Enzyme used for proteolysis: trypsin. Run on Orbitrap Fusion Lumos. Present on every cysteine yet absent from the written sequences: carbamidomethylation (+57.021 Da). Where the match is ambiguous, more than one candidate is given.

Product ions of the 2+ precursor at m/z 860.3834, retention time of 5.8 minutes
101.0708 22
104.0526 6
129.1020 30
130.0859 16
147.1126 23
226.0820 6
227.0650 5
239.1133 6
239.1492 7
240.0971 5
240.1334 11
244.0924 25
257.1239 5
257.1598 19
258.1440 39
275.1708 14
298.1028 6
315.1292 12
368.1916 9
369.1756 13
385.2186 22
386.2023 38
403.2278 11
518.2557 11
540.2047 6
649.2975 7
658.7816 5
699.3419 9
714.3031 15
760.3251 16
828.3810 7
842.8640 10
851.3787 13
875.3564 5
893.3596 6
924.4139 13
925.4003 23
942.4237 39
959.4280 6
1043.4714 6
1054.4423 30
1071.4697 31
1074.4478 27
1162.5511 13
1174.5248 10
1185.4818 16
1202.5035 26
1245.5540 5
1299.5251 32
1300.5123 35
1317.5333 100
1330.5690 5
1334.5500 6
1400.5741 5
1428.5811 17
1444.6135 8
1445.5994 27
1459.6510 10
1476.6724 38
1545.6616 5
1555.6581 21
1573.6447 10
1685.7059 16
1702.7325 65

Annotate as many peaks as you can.
101.0708 [a1], 104.0526 [immonium M], 129.1020 [y1-H2O], 130.0859 [y1-NH3], 147.1126 [y1], 226.0820 [b2-H2O], 227.0650 [b2-NH3], 244.0924 [b2], 257.1239 [internal-QQ], 257.1598 [y2-H2O], 258.1440 [y2-NH3], 275.1708 [y2], 298.1028 [b3-NH3], 315.1292 [b3], 385.2186 [y3-H2O], 386.2023 [y3-NH3], 403.2278 [y3], 518.2557 [y4], 540.2047 [b5-H2O], 649.2975 [y5], 760.3251 [y6-H2O], 851.3787 [parent-H2O++], 875.3564 [y7-H2O], 893.3596 [y7], 924.4139 [b8-H2O], 925.4003 [b8-NH3], 942.4237 [b8], 1043.4714 [a9], 1054.4423 [b9-NH3], 1071.4697 [b9], 1162.5511 [y9], 1185.4818 [b10-NH3], 1202.5035 [b10], 1299.5251 [b11-H2O], 1300.5123 [b11-NH3], 1317.5333 [b11], 1428.5811 [b12-NH3], 1445.5994 [b12], 1459.6510 [y12-NH3], 1476.6724 [y12], 1545.6616 [a13], 1573.6447 [b13]

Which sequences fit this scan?
QDAQDRLDEMDQQK (firm)

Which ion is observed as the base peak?
The peak at m/z 1317.5333 is assigned to b11, which represents the first 11 residues (QDAQDRLDEMD), charge 1+.

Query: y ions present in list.
y1, y2, y3, y4, y5, y7, y9 and y12.

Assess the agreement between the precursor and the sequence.
Theory gives m/z 860.3838; the error is then -0.4 ppm.

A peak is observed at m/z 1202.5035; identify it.
m/z 1202.5035 is due to b10, that is, the first 10 residues (QDAQDRLDEM), charge 1+.